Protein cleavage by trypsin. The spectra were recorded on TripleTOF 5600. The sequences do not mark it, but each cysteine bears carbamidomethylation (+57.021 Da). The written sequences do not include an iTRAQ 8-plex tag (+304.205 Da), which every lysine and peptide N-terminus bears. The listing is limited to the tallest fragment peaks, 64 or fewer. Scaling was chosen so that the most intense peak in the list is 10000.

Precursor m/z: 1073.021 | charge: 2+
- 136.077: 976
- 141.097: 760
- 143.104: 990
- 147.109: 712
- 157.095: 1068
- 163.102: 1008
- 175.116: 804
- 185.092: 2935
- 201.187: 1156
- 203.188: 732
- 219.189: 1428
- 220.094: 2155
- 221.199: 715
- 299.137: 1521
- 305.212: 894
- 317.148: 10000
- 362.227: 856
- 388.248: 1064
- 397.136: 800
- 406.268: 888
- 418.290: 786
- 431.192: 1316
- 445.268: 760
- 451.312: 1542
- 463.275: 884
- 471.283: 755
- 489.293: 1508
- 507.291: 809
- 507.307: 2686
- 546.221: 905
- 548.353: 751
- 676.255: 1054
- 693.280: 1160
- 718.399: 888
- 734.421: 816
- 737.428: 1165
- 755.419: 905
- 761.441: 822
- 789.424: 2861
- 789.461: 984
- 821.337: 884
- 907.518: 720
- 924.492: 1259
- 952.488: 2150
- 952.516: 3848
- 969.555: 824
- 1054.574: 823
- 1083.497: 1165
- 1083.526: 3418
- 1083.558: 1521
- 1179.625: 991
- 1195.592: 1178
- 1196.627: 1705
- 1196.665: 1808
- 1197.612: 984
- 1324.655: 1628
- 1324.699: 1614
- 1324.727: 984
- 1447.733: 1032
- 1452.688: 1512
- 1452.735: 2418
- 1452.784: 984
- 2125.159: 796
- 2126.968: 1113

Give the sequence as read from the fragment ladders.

At charge 2+, a precursor m/z of 1073.021 gives a neutral mass of 2144.027 Da.

We read the y series from the C-terminus, starting from water plus a proton (19.018):
y2 220.094: +201.076 = possibly N + S (order not shown)
y3 317.148: +97.054 = P
y4 431.192: +114.044 = N
y5 546.221: +115.029 = D
y6 693.280: +147.059 = F
y7 821.337: +128.057 = Q
How far from the last y ion to MH+? 1323.70 = a gap, left open

b-ion ladder, read starting at the N-terminus, from a single proton (1.007):
b1 406.268: +405.261 = T with the terminal +304.21
b2 507.307: +101.039 = T
b4 718.399: +211.092 = possibly N + P (order not shown)
b6 952.516: +234.117 = possibly A + Y, or F + S, or H + P (order not shown)
b7 1083.558: +131.042 = M
b8 1196.627: +113.069 = L/I
b9 1324.699: +128.072 = Q

Result: TT{211.092}{234.117}MLQQFDNP{201.076}, incomplete where a mass is shown. L is written for L/I.

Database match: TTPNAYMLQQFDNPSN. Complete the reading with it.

211.092 = PN (calculated 211.096)
234.117 = AY (calculated 234.100)
201.076 = SN (calculated 201.075)
Peptide mass: 2144.015 Da (calculated).

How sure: 99%
Fragment ions:
220.09 y2
317.15 y3
431.19 y4
546.22 y5
693.28 y6
821.34 y7
406.27 b1
507.31 b2
718.40 b4
952.52 b6
1083.56 b7
1196.63 b8
1324.70 b9
1452.74 b10
299.14 y3-H2O
676.26 y6-NH3
489.29 b2-H2O
1179.63 b8-NH3
185.09 int(PS)
136.08 immonium Y
305.21 tag ion